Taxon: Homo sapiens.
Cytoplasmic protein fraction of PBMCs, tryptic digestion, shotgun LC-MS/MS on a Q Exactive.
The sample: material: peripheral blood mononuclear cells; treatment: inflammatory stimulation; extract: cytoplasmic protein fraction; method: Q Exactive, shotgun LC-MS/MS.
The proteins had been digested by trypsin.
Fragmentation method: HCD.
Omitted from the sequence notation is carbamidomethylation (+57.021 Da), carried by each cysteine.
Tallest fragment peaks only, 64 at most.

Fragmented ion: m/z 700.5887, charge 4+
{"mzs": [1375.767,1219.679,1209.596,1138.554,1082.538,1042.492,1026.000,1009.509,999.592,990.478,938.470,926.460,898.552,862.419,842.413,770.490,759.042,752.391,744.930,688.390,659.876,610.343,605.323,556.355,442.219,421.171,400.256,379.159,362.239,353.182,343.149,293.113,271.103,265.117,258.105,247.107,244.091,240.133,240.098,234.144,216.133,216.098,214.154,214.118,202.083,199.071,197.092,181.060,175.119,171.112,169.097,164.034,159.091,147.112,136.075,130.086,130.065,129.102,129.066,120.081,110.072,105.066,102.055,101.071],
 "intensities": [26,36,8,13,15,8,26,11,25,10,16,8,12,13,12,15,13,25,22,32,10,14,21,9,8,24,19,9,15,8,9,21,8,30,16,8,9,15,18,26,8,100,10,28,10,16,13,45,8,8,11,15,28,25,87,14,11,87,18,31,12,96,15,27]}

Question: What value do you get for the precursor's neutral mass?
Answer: Neutral mass: 2798.326 Da; formula: (m/z − 1.00728) × 4.

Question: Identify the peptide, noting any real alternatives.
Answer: SQYEQLAEQNRKDAEAWFNEKSK (almost certain, 99%)

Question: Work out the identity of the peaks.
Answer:
y1 147.112
y2 234.144
y3 362.239
y5 605.323
y6 752.391
y7 938.470
y8 1009.509
y9 1138.554
y10 1209.596
y16^2 990.478
y17^2 1026.000
y18^2 1082.538
b2 216.098
b3 379.159
y1-H2O 129.102
y1-NH3 130.086
y2-H2O 216.133
b2-NH3 199.071
QYE internal 421.171
Imm-Q 101.071
Imm-E 102.055
Imm-F 120.081
Imm-Y 136.075
Imm-W 159.091

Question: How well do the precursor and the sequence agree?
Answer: The m/z should be 700.5888 in theory, so the error is -0.1 ppm.

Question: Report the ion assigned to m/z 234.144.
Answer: m/z 234.144 is labelled y2, which refers to the last 2 residues (SK), charge 1+.

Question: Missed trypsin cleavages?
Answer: The missed-cleavage count is 3, with no cut after R11, K12 and K21.

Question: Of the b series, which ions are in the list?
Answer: b2 and b3.